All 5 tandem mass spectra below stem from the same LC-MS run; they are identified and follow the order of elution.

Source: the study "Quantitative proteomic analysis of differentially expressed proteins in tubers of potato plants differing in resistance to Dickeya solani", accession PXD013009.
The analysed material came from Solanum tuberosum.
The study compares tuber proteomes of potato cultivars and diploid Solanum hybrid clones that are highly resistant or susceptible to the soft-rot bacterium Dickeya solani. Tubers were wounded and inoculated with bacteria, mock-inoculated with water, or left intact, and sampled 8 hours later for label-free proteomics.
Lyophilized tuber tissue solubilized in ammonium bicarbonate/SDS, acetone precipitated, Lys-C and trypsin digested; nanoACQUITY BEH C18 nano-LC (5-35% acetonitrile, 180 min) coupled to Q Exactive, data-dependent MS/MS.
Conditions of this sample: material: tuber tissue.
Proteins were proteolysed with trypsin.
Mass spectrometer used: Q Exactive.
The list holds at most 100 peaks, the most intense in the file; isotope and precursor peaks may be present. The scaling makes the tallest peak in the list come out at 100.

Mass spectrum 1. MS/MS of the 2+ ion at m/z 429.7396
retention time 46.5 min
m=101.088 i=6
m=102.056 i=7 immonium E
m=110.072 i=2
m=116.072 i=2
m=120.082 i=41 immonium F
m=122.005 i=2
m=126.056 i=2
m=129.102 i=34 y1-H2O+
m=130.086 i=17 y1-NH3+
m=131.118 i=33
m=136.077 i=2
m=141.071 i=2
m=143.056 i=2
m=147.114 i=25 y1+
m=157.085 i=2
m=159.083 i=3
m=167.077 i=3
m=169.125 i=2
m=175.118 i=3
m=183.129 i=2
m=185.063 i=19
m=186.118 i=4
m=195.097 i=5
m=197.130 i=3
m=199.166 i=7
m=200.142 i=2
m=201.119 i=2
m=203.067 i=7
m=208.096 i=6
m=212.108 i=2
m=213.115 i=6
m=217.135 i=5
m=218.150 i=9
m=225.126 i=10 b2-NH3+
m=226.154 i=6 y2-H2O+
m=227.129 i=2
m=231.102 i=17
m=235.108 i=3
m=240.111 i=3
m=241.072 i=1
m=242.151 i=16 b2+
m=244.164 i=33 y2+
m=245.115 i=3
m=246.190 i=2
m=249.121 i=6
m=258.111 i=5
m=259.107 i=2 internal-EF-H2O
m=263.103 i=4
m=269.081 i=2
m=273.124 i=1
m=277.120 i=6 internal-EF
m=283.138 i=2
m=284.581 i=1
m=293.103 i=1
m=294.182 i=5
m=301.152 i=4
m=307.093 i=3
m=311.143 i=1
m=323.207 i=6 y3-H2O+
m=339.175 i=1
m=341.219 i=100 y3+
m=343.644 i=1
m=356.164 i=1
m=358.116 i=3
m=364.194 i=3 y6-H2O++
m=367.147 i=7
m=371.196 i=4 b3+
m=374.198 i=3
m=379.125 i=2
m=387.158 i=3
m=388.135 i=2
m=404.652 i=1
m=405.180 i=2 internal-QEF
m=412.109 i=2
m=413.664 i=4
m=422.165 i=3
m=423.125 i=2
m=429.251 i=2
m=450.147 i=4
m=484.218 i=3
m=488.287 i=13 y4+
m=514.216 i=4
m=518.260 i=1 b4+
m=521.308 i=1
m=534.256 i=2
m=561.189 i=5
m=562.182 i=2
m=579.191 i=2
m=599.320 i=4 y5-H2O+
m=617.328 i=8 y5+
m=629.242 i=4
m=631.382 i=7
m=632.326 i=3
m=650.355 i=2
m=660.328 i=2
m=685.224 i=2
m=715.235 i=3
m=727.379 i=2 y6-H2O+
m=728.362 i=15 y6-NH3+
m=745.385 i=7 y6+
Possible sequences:
  LQEFPPK (99%)

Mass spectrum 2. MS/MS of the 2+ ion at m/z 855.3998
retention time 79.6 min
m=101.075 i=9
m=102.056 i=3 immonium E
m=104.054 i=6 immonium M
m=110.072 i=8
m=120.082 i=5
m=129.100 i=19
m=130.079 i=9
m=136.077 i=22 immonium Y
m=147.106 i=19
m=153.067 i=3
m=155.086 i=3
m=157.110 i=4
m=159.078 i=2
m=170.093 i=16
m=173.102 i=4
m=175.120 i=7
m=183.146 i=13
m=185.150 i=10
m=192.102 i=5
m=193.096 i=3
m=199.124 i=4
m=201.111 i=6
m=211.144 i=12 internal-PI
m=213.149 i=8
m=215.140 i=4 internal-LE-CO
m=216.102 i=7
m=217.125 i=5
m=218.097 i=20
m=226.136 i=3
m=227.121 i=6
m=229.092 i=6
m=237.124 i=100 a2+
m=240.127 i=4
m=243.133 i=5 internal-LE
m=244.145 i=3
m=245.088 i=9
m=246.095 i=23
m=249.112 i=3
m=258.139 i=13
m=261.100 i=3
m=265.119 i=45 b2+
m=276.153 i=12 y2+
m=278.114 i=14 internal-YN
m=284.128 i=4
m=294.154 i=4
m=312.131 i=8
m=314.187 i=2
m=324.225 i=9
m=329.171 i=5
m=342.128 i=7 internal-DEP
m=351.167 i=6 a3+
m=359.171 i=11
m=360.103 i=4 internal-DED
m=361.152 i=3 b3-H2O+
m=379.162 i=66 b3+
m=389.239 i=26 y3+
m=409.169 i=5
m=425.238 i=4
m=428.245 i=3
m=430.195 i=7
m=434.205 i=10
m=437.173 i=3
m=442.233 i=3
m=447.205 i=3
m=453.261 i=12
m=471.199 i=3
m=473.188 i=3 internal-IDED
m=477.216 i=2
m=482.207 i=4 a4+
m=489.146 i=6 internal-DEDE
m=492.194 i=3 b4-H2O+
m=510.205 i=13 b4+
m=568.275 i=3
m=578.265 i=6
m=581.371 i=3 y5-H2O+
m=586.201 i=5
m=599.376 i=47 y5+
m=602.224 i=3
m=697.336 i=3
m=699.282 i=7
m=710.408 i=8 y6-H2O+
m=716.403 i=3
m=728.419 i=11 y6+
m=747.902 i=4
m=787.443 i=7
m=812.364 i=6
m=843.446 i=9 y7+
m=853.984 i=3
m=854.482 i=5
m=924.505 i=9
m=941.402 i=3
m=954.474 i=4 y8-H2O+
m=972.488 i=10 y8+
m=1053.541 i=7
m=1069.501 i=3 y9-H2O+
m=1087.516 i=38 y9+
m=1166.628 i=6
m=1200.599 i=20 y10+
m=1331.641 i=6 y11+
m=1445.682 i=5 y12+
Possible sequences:
  TYNMIDEDEPILEK (99%)

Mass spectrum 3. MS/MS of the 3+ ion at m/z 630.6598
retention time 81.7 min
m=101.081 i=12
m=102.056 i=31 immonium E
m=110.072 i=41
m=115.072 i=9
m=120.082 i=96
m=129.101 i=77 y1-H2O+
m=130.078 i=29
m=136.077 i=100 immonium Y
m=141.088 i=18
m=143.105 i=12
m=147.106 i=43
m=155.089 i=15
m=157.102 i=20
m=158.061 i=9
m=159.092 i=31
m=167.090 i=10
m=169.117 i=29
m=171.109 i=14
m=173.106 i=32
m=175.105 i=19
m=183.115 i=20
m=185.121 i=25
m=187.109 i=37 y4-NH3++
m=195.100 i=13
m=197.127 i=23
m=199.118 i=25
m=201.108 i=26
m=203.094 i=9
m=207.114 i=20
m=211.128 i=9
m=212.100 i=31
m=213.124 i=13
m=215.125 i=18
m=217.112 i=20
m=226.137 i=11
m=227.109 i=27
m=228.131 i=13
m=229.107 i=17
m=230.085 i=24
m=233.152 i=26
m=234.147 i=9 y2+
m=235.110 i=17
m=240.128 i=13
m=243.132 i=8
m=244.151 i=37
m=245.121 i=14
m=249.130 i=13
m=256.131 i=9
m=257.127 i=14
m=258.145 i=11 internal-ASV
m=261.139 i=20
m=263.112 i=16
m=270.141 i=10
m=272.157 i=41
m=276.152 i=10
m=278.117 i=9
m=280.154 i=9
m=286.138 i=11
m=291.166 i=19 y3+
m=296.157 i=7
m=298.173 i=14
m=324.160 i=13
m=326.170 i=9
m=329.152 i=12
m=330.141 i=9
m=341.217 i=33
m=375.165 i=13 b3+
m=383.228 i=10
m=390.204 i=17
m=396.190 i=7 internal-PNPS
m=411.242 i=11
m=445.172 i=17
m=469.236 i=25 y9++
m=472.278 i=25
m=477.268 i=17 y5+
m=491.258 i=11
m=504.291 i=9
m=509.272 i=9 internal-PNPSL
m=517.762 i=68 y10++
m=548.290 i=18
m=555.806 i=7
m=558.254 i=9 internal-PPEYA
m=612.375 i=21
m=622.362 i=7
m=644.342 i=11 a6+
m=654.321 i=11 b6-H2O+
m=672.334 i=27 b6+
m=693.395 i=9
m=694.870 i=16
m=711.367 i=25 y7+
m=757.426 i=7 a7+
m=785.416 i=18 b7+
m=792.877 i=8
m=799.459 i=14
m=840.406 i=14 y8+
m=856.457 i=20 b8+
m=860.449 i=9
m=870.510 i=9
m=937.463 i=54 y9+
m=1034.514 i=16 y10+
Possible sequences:
  YPNPSLIAPPEYASVGSK (99%)

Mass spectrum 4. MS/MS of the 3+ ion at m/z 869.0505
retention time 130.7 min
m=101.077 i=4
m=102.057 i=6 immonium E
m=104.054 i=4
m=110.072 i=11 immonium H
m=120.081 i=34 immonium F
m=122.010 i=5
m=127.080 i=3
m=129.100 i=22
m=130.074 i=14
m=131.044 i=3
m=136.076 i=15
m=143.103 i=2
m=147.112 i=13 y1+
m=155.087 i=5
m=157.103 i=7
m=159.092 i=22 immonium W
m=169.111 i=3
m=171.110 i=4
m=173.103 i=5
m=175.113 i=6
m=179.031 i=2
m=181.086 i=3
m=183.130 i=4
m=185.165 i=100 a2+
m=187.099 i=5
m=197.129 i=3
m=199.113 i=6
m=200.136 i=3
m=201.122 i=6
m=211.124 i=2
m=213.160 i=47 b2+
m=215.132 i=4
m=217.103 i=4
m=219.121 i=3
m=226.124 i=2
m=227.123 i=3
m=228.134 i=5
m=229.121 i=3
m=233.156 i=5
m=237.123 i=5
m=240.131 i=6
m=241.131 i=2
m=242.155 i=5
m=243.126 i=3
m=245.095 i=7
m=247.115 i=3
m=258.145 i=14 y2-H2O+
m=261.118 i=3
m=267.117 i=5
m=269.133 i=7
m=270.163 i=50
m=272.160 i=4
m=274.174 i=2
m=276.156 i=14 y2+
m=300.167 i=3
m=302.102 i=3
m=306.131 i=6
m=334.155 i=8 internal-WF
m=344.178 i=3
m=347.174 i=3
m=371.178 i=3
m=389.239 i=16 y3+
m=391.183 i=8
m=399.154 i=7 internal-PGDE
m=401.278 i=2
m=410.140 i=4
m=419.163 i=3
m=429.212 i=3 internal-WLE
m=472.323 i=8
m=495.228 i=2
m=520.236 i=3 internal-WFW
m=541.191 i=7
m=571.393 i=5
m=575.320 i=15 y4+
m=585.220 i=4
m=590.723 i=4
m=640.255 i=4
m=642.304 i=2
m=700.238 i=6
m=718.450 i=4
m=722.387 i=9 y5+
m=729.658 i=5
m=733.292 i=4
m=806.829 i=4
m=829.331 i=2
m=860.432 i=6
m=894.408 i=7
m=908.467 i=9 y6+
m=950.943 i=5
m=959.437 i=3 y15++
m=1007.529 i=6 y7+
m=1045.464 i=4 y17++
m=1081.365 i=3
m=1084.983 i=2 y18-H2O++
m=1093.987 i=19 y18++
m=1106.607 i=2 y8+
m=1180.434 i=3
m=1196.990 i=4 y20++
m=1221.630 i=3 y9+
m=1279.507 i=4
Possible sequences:
  IVGC[+45.9877]PGDEGEDEHDVVWFWLEK (99%)

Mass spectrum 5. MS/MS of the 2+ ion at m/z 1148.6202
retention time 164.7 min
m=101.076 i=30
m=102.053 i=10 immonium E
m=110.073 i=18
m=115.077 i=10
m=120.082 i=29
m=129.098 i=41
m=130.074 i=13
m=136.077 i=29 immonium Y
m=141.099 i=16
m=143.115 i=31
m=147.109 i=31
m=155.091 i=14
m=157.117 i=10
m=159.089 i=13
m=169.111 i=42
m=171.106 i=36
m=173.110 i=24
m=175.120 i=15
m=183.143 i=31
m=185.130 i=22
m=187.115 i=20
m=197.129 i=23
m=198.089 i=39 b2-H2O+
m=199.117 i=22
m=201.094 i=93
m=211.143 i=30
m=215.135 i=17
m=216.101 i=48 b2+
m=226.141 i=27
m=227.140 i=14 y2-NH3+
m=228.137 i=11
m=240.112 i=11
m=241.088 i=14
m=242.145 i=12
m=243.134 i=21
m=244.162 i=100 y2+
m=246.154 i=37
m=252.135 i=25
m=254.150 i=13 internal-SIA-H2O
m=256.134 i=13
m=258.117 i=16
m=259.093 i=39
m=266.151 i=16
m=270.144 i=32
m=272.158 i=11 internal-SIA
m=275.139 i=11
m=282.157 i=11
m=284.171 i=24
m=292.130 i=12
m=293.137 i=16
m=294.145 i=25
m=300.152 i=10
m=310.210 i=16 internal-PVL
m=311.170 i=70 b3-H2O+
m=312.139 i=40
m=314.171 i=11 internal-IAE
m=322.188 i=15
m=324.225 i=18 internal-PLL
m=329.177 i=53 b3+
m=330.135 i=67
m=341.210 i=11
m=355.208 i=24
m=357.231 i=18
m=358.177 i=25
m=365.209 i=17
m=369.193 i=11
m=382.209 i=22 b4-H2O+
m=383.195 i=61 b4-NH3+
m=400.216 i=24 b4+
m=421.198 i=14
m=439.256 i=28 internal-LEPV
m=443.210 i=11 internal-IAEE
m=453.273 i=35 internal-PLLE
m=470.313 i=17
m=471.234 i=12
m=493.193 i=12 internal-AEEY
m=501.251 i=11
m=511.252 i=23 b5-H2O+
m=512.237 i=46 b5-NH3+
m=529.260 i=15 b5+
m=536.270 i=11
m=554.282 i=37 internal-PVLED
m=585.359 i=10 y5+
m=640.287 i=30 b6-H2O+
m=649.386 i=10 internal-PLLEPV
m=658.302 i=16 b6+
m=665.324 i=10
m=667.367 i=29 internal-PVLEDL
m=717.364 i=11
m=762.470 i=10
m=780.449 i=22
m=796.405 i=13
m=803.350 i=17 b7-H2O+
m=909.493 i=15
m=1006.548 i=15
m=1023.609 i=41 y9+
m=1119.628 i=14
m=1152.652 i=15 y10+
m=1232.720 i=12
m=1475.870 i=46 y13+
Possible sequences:
  QSIAEEYPLLEPVLEDLLPK (99%)